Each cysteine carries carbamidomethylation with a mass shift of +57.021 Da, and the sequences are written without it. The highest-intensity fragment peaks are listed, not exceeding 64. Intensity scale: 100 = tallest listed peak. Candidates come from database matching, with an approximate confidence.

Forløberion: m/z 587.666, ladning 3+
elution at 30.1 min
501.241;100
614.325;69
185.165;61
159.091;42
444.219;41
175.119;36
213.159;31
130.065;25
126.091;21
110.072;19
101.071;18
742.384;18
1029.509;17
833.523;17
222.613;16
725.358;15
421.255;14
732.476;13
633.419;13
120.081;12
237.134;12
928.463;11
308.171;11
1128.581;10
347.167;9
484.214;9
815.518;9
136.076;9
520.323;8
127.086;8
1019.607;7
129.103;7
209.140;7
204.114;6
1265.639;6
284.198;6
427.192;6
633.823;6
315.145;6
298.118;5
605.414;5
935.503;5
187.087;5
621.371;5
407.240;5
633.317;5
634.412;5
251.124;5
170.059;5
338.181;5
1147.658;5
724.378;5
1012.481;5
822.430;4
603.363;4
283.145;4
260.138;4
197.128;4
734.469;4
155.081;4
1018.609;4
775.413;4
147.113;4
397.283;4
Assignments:
mz,ion
175.119,y1
347.167,y3
444.219,y4
222.613,y4(2+)
501.241,y5
251.124,y5(2+)
614.325,y6
742.384,y7
928.463,y8
1029.509,y9
1128.581,y10
1265.639,y11
633.317,y11(2+)
213.159,b2
732.476,b6
833.523,b7
1019.607,b8
1147.658,b9
427.192,y4-NH3
484.214,y5-NH3
724.378,y7-H2O
725.358,y7-NH3
1012.481,y9-NH3
815.518,b7-H2O
185.165,a2
127.086,int(GP-CO)
155.081,int(GP)
209.140,int(HV-CO)
237.134,int(HV)
284.198,int(LK(ac))
308.171,int(K(ac)H)
315.145,int(WQ)
338.181,int(HVT)
397.283,int(LLK(ac))
407.240,int(K(ac)HV)
421.255,int(LK(ac)H)
520.323,int(LK(ac)HV)
101.071,immonium Q
110.072,immonium H
126.091,immonium K(ac)-NH3
159.091,immonium W
633.823,y11(2+) M+1
Best hit: VLLK(ac)HVTWQLGPGDR
Confidence: 0.99
PTMs: acetylation on K4; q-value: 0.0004; Organism: Streptomyces coelicolor; Precursor neutral mass: 1759.976 Da; Order not shown by the fragments: V1-L2, L3-K4, G13-D14

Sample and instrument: Taxonomy: Streptomyces coelicolor. Digestion protease: trypsin. Fragmentation: HCD; instrument: Q Exactive HF-X.